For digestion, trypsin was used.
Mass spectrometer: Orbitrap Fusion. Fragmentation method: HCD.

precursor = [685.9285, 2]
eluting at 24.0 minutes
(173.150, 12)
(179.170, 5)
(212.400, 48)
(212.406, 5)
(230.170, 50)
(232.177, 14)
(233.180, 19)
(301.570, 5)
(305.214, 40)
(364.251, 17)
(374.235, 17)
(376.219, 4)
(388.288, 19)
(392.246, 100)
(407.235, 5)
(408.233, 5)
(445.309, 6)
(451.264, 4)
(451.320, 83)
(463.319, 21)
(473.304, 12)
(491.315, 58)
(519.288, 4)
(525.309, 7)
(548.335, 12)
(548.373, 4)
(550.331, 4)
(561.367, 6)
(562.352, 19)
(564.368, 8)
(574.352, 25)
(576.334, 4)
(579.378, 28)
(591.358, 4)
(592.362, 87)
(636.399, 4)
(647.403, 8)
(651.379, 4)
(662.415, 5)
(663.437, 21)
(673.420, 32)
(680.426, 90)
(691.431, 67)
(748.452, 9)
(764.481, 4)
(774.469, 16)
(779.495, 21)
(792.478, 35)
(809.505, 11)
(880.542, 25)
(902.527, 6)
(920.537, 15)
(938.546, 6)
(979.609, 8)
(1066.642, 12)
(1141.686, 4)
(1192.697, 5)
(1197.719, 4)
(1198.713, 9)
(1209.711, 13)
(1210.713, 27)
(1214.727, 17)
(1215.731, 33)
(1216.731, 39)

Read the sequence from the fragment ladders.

For precursor m/z 685.9285 and charge 2+: neutral mass 1369.842 Da.

y series (read from the C-terminus; start 19.018, water plus a proton):
y1 451.320: +432.302 = K(+304.21)
y2 579.378: +128.058 = Q
y3 680.426: +101.048 = T
y4 779.495: +99.069 = V
y5 880.542: +101.047 = T
y6 979.609: +99.067 = V
What is left from the last y ion to MH+: 391.24 = S with the terminal +304.21

b-ion ladder, read starting at the N-terminus, from a single proton (1.007):
b1 392.246: +391.239 = S with the terminal +304.21
b2 491.315: +99.069 = V
b3 592.362: +101.047 = T
b4 691.431: +99.069 = V
b5 792.478: +101.047 = T
b6 920.537: +128.059 = Q
Delta (MH+ - H2O - last b): 432.30 = K(+304.21)

Matched to (tmtpro)-SVTVTQK(tmtpro), 1369.843 Da calc.

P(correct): 99%
Assigned peaks:
m/z 305.214: whole tag
m/z 364.251: a1
m/z 392.246: b1
m/z 451.320: y1
m/z 463.319: a2
m/z 473.304: b2-18
m/z 491.315: b2
m/z 561.367: y2-18
m/z 562.352: y2-17
m/z 564.368: a3
m/z 574.352: b3-18
m/z 579.378: y2
m/z 592.362: b3
m/z 662.415: y3-18
m/z 663.437: a4
m/z 673.420: b4-18
m/z 680.426: y3
m/z 691.431: b4
m/z 764.481: a5
m/z 774.469: b5-18
m/z 779.495: y4
m/z 792.478: b5
m/z 880.542: y5
m/z 902.527: b6-18
m/z 920.537: b6
m/z 979.609: y6